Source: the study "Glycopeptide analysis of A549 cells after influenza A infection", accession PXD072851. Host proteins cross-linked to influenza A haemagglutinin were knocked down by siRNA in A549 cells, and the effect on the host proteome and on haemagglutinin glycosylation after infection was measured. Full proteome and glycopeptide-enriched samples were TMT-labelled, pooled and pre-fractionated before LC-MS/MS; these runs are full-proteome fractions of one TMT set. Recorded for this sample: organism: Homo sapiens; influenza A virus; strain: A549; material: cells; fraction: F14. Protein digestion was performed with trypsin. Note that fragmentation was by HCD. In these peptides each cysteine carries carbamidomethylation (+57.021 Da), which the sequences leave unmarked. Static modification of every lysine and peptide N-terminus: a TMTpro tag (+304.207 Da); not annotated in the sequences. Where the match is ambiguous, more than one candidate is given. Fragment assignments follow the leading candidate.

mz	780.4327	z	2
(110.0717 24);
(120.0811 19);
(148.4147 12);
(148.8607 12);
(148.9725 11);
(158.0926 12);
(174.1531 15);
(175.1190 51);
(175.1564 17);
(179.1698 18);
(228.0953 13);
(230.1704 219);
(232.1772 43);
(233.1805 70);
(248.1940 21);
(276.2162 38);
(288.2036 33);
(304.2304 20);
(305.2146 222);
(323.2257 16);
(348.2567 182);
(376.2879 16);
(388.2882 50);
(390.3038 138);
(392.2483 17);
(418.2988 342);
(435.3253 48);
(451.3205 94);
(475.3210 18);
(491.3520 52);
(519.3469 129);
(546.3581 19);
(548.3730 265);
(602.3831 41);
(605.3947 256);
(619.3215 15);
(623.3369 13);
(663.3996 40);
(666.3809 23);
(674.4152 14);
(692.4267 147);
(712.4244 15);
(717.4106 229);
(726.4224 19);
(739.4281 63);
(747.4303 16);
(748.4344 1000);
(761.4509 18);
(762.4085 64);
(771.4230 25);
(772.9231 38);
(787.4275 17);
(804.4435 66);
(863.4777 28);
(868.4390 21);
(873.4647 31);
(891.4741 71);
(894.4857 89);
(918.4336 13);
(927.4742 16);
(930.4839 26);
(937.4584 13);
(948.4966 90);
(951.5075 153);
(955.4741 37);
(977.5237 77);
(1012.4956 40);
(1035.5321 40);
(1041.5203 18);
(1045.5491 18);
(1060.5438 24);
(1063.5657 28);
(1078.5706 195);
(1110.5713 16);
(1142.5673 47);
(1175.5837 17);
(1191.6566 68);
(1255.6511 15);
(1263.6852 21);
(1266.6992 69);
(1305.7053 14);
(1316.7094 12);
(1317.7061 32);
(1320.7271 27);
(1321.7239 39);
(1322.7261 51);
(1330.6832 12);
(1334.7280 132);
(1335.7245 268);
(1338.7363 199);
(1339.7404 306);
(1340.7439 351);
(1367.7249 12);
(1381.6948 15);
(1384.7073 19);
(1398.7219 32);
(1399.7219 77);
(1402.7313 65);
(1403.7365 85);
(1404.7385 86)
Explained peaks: y(1) 451.32; y(2) 548.37; y(3) 605.39; y(4) 692.43; y(6) 894.49; y(7) 1041.52; y(8) 1142.57; b(1) 418.30; b(2) 519.35; b(3) 666.38; b(5) 868.44; b(6) 955.47; b(7) 1012.50; y(4)-H2O 674.42; y(5)-H2O 761.45; y(7)-CH4SO 977.52; y(8)-CH4SO 1078.57; b(3)-CH4SO 602.38; b(4)-CH4SO 717.41; b(5)-CH4SO 804.44; b(6)-CH4SO 891.47; b(6)-H2O 937.46; b(7)-CH4SO 948.50; b(8)-CH4SO 1045.55; a(1) 390.30; a(2) 491.35; a(6) 927.47; prec-CH4SO(2+) 748.43; prec-H2O(2+) 771.42; tag ion 305.21
Peptide candidates: {"LTM[Oxidation]DSSGPK": 0.99}
Theoretical neutral mass: 1558.8522 Da
Intensity explained: 51%
Protein match: Stress-70 protein, mitochondrial (HSPA9, P38646)
Residues: 332-340
Precursor neutral mass: 1558.851 Da
Residues the ladder does not order: D4-S5